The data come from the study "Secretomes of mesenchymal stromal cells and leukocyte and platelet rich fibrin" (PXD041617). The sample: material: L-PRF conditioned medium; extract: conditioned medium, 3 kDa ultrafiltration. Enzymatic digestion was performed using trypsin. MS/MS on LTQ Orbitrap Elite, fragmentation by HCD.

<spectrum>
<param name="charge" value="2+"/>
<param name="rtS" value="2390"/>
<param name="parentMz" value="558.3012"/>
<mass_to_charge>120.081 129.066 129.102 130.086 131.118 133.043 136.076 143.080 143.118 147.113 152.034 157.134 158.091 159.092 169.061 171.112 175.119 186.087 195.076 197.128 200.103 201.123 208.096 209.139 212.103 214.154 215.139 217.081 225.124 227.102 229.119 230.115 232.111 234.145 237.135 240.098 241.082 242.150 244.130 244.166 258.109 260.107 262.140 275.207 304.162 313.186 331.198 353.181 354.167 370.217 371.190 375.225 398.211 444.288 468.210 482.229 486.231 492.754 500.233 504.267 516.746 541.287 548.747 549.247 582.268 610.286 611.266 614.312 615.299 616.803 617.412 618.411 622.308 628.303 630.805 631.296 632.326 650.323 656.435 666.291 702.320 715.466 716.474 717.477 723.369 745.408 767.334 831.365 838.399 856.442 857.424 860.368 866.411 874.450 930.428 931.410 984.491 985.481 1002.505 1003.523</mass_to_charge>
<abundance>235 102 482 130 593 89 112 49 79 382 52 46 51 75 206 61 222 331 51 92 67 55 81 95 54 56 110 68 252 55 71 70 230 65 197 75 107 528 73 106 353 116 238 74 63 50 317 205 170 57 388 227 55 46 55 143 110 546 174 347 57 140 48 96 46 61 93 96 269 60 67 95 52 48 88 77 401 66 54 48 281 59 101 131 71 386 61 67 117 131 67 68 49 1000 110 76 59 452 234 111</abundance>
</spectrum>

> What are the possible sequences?
  IQEIQELDK (0.99)

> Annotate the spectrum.
129.10 y1-H2O, 130.09 y1-NH3, 147.11 y1, 201.12 internal-LD-CO, 214.15 a2, 225.12 b2-NH3, 229.12 internal-LD, 230.12 internal-QE-CO, 240.10 internal-QE-H2O, 242.15 b2, 244.13 y2-H2O, 258.11 internal-QE, 262.14 y2, 353.18 b3-H2O, 354.17 b3-NH3, 371.19 b3, 375.23 y3, 492.75 y8-H2O^2, 500.23 internal-EIQE, 504.27 y4, 614.31 y5-H2O, 615.30 y5-NH3, 632.33 y5, 723.37 b6-H2O, 745.41 y6, 856.44 y7-H2O, 857.42 y7-NH3, 874.45 y7, 984.49 y8-H2O, 985.48 y8-NH3, 1002.51 y8

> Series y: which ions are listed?
y1, y2, y3, y4, y5, y6, y7 and y8.

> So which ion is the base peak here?
The m/z 874.450 peak is y7, meaning the last 7 residues (EIQELDK), charge 1+.

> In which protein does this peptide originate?
Rho GDP-dissociation inhibitor 1 (ARHGDIA, P52565), residues 35 to 43.

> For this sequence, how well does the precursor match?
The error is +0.8 ppm relative to the theoretical m/z of 558.3008.